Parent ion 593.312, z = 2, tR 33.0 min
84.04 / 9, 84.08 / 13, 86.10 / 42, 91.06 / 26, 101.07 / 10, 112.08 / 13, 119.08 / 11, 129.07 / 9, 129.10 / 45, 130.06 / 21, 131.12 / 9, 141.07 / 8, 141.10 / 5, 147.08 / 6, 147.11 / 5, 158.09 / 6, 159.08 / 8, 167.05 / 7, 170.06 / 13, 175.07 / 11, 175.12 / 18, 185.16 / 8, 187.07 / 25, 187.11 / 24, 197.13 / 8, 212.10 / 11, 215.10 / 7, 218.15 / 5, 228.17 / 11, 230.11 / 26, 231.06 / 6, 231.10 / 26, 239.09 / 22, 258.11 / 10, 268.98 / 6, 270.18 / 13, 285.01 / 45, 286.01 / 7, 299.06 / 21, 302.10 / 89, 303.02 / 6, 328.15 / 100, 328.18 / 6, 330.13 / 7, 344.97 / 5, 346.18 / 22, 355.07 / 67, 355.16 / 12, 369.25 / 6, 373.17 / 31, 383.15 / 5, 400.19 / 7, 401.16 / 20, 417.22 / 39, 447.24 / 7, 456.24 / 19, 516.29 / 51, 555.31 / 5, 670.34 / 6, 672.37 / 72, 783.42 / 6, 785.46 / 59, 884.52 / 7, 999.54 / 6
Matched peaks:
mz,ion
175.12,y1
346.18,y3
417.22,y4
516.29,y5
672.37,y6
785.46,y7
884.52,y8
999.54,y9
187.07,b2
302.10,b3
401.16,b4
670.34,b6
158.09,y1-NH3
400.19,y4-NH3
383.15,b4-H2O
159.08,a2
373.17,a4
328.18,internal-DVI
330.13,internal-DDV
369.25,internal-VIK[Formyl]
86.10,immonium L/I
Suggested sequence: ADDVIK[Formyl]VAGNR, good, 90%
Molecular formula: C49H84N16O18 | Matched intensity: 43% | Protein: Acetate--CoA ligase (acsA, A0A0K2GF43) | Neutral mass: 1184.609 Da | Order not fixed by the main ion series: A1-D2, G9-N10

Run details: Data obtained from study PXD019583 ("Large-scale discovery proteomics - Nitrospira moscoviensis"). The biological source of the sample is Nitrospira moscoviensis. Experimental condition: run type: fraction series; strain: M-1; genome: NZ_CP011801.1; material: cells; medium: NOB mineral salts medium with nitrite; setting: membrane bioreactor, steady state; extract: soluble protein fraction, high pH reversed-phase fractionated; fraction: high pH fraction 2. The protease used was trypsin. The measurements were made on Q Exactive.